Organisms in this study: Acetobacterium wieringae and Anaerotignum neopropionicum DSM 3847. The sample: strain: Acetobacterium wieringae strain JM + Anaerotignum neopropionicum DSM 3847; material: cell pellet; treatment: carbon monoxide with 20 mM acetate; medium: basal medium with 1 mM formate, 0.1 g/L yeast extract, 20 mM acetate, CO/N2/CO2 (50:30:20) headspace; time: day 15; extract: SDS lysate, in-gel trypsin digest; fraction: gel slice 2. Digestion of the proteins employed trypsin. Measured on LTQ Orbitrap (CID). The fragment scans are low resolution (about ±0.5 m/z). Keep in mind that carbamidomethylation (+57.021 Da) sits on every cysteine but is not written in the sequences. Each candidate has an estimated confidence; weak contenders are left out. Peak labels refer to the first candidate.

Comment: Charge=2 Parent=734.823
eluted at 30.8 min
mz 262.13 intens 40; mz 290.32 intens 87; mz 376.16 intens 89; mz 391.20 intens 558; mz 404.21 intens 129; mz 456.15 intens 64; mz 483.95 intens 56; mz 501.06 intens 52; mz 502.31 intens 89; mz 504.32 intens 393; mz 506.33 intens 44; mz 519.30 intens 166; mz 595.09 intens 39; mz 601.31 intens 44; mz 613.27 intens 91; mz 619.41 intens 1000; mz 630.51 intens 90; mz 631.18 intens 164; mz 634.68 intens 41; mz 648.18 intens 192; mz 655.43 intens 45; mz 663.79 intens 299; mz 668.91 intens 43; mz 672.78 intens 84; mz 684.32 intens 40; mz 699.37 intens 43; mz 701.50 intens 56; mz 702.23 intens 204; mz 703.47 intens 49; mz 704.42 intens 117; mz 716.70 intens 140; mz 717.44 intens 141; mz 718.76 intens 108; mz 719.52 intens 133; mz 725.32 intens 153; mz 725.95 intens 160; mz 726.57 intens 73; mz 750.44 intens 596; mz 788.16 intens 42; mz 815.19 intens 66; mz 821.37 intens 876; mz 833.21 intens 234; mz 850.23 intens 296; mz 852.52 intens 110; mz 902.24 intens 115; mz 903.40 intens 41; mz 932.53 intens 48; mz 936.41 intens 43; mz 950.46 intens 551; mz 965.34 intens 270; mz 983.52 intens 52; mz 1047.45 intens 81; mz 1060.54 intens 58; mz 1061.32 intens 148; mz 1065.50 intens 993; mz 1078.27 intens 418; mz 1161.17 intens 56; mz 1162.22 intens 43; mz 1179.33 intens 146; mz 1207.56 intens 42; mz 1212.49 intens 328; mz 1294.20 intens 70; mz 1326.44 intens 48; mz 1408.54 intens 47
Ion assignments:
y_2+ +DR 290.32
y_3+ +T 391.20
y_4+ +I 504.32
y_5+ +D 619.41
y_6+ +M 750.44
y_7+ +A 821.37
y_8+ +E 950.46
y_9+ +D 1065.50
y_10+ +F 1212.49
y_11+ +N 1326.44
y_11++ 663.79
y_12++ +A 699.37
b_4+ 404.21
b_5+ +D 519.30
b_6+ +E 648.18
b_7+ +A 719.52
b_8+ +M 850.23
b_9+ +D 965.34
b_10+ +I 1078.27
b_11+ +T 1179.33
y_5-H2O+ 601.31
y_8-H2O+ 932.53
y_9-H2O+ 1047.45
b_5-H2O+ 501.06
b_5-NH3+ 502.31
b_6-NH3+ 631.18
b_7-H2O+ 701.50
b_7-NH3+ 702.23
b_8-NH3+ 833.21
b_10-H2O+ 1060.54
b_10-NH3+ 1061.32
a_4+ 376.16
precursor-H2O++ 725.95
Rank 1: AANFDEAMDITDR
Posterior probability: 0.99
Chemical formula: C60H93N17O24S
Explained intensity: 80%
Backbone bonds with an ion: 11 of 12
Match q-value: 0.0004
Taxon: Anaerotignum neopropionicum
Residues whose order the peaks leave open: D12-R13